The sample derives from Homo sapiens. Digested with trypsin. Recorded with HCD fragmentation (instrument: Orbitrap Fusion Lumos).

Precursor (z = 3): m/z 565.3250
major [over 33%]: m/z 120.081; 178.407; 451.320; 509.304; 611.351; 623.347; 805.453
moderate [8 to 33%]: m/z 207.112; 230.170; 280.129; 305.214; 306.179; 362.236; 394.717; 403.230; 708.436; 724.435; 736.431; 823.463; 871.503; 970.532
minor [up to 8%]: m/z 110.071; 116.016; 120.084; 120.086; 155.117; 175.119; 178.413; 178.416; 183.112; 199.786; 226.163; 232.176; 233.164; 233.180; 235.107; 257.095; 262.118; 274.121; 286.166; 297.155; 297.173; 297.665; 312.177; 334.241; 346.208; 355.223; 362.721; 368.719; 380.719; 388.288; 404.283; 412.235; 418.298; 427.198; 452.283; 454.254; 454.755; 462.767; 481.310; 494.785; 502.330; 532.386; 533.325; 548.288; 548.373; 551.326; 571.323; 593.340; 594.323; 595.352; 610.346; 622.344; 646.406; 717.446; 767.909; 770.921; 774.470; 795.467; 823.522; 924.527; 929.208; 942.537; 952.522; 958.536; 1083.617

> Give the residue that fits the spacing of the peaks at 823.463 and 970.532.
The spacing comes out at 147.069. That corresponds to phenylalanine (F), residue mass 147.068.

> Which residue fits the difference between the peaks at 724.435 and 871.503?
The peaks are 147.068 apart, matching phenylalanine (F) with residue mass 147.068.

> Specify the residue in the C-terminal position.
Lysine [K].

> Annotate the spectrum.
451.320  y1
226.163  y1²⁺
611.351  y2
306.179  y2²⁺
724.435  y3
362.721  y3²⁺
871.503  y4
958.536  y5
593.340  y7²⁺
362.236  b1
509.304  b2
623.347  b3
736.431  b4
823.463  b5
970.532  b6
1083.617  b7
594.323  y2-NH3
297.665  y2-NH3²⁺
805.453  b5-H2O
952.522  b6-H2O
334.241  a1
481.310  a2
595.352  a3
708.436  a4
795.467  a5
942.537  a6
207.112  SF-CO internal
235.107  SF internal
262.118  FN internal
274.121  LC[Carbamidomethyl] internal
120.081  imm. F
305.214  tag ion

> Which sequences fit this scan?
[TMTpro]-GFNISFLC[Carbamidomethyl]K[TMTpro]
Conf.: high

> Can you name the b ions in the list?
b1, b2, b3, b4, b5, b6 and b7.

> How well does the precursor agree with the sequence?
Calculated m/z: 565.3246; error: +0.8 ppm.